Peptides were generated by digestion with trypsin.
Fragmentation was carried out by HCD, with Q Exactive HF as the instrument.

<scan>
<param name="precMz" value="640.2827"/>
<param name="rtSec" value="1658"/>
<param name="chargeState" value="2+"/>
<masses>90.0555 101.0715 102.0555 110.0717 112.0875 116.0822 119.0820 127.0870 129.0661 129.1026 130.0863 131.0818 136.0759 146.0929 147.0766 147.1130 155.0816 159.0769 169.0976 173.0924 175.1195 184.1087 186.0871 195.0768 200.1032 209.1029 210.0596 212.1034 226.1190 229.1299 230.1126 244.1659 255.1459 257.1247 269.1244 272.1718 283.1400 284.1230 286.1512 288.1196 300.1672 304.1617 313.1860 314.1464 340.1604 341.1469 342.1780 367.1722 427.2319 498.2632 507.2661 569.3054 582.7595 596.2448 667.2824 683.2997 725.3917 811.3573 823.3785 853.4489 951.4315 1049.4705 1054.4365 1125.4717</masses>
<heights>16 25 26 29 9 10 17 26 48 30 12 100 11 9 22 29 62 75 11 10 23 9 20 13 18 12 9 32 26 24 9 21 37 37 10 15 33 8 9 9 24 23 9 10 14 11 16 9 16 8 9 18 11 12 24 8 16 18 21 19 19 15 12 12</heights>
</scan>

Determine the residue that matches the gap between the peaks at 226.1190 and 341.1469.
Here the gap is 115.0279, a match for aspartate (D) with its residue mass of 115.0269.

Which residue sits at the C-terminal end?
Arginine, R.

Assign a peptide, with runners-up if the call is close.
GPADQGATYDER, 99%

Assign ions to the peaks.
101.0715 immonium Q, 102.0555 immonium E, 112.0875 immonium R-NH3, 127.0870 a2, 136.0759 immonium Y, 155.0816 b2, 175.1195 y1, 226.1190 b3, 286.1512 y2-H2O, 304.1617 y2, 341.1469 b4, 683.2997 y5, 811.3573 y7, 1054.4365 y9, 1125.4717 y10

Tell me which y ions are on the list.
y1, y2, y5, y7, y9 and y10.

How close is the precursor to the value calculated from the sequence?
That is an error of +2.5 ppm, since the calculated m/z is 640.2811.

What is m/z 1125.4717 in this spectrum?
The m/z 1125.4717 peak is y10, meaning the last 10 residues (ADQGATYDER), charge 1+.